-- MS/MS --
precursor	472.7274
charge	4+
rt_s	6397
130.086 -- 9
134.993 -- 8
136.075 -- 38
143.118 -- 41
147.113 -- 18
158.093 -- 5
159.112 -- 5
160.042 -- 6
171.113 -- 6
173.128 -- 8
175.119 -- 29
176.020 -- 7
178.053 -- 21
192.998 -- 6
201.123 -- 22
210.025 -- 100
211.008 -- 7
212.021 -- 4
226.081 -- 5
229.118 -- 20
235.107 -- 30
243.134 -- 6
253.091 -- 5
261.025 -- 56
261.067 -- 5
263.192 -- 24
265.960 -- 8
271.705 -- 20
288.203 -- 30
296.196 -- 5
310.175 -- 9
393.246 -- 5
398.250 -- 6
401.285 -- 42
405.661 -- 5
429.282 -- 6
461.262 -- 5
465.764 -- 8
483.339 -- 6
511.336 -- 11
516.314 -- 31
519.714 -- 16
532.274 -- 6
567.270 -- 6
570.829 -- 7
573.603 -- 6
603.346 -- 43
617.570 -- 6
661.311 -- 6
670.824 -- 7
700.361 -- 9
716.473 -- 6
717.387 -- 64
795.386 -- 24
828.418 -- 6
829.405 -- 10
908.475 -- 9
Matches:
1. AVDFDHTGHLDLEQYK | 0.90
Modified residues: none
Monoisotopic mass: 1886.8799 Da
Precursor mass error: +0.3 ppm
Bonds covered: 7 of 15
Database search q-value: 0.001
Protein: Sarcoplasmic calcium-binding protein, isoform C (CBP, M9PHB8)
Position in protein: 222-237
Protein's organism: Drosophila melanogaster
Measured neutral mass: 1886.880 Da
Order not shown by the fragments: A1-V2, D3-D5, H6-H9, D11-L12, E13-Q14
Assigned peaks:
* 143.118 = a2
* 136.075 = Imm-Y
* 795.386 = y6
* 147.113 = y1
* 310.175 = y2
* 908.475 = y7
* 130.086 = y1-NH3
* 670.824 = y11^2
* 171.113 = b2
* 567.270 = y4
* 661.311 = b12^2
Further peaks fit a co-eluting peptide: KKLSIENSDLLR, charge 3, m/z 472.61; its peaks: y1 175.119, y2 288.203, y3 401.285, y4 516.314, y5 603.346, y6 717.387

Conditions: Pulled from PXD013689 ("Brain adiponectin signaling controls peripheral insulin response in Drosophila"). Sample organism: Drosophila melanogaster. The peptides result from digestion with trypsin. Analysis was carried out on Q Exactive.